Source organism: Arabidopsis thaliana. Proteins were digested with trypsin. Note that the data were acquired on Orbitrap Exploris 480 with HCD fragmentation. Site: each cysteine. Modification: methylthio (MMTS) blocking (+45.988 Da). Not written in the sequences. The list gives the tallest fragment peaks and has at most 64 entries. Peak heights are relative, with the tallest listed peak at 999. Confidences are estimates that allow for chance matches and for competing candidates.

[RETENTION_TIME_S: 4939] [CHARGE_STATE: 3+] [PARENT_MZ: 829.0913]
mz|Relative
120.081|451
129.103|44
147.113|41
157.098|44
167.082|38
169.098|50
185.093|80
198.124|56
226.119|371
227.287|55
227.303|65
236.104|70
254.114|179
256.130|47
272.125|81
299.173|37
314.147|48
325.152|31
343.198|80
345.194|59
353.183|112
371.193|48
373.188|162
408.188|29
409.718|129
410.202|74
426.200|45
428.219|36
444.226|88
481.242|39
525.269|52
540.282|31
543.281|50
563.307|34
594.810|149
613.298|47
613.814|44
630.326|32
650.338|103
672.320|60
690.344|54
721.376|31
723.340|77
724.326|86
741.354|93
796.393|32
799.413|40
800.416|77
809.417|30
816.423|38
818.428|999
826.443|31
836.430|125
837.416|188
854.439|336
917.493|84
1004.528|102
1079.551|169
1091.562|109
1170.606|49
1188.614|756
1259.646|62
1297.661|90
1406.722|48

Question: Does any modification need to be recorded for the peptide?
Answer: The answer is no.

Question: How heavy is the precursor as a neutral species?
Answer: By the relation M = (m/z − 1.00728) × 3, M is 2484.252 Da.

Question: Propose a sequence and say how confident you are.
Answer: EGLQANQLPQFAPSSVPASSTVEK - firm, 99%

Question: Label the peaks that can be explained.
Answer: 818.428 [y_8]; 1188.614 [y_12]; 120.081 [F immonium]; 226.119 [PQ internal]; 854.439 [b_8]; 837.416 [b_8-NH3]; 254.114 [PSS-H2O internal]; 1079.551 [b_10]; 373.188 [PQF internal]; 594.810 [y_12(2+)]; 409.718 [y_8(2+)]; 836.430 [b_8-H2O]; 1091.562 [y_11]; 650.338 [y_6]; 1004.528 [y_10]; 741.354 [b_7]; 1297.661 [b_12]; 444.226 [PQFA internal]; 724.326 [b_7-NH3]; 917.493 [y_9]; 272.125 [PSS internal]; 185.093 [PS internal]; 723.340 [b_7-H2O]; 800.416 [y_8-H2O]; 410.202 [b_4-H2O]; 1259.646 [y_13]; 198.124 [PQ-CO internal]; 169.098 [AP internal]; 543.281 [PASSTV internal]; 1170.606 [y_12-H2O]; 314.147 [QAN internal]; 371.193 [PSSV internal]; 1406.722 [y_14]; 256.130 [APS internal]; 613.298 [b_6]; 157.098 [PS-CO internal]; 129.103 [y_1-H2O]; 147.113 [y_1]; 481.242 [b_5-H2O]; 167.082 [PS-H2O internal]; 816.423 [y_16(2+)]; 299.173 [GLQ internal]; 428.219 [b_4]; 563.307 [y_5]; 630.326 [y_13(2+)]; 721.376 [y_7]; 826.443 [a_8]

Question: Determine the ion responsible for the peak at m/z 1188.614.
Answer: The ion observed at m/z 1188.614 is y_12. It represents the last 12 residues (PSSVPASSTVEK), charge 1+.

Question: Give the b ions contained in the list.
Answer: b4, b6, b7, b8, b10 and b12.